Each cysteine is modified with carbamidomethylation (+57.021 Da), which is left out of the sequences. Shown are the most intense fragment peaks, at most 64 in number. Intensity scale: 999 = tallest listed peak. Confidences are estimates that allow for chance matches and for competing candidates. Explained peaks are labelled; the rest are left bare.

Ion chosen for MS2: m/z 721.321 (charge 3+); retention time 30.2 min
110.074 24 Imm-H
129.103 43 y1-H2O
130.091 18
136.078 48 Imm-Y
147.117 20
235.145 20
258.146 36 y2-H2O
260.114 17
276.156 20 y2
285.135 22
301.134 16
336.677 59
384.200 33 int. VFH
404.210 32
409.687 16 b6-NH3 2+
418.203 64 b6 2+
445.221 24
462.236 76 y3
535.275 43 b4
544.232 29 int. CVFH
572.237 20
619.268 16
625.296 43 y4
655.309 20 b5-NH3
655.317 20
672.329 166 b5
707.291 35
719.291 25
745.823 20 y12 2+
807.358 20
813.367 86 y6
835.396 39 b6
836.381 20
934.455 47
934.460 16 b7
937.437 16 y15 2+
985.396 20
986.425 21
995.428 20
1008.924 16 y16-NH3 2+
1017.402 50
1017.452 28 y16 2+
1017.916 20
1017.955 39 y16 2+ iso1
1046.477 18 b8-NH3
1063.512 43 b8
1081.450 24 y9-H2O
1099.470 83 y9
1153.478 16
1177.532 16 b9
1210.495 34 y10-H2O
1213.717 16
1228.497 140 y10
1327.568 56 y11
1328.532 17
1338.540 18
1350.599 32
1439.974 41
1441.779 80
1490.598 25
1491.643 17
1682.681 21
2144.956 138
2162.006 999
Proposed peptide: KCVFHYVENGDSTYWEK (0.99)
Molecular formula: C98H136N24O30S | Calculated monoisotopic mass: 2160.9575 Da | Explained intensity: 40% | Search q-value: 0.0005

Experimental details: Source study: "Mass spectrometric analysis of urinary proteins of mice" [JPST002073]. Biological source: Mus musculus. Experimental condition: material: urine. Protease for the digest: trypsin. Mass spectrometer: TripleTOF 5600.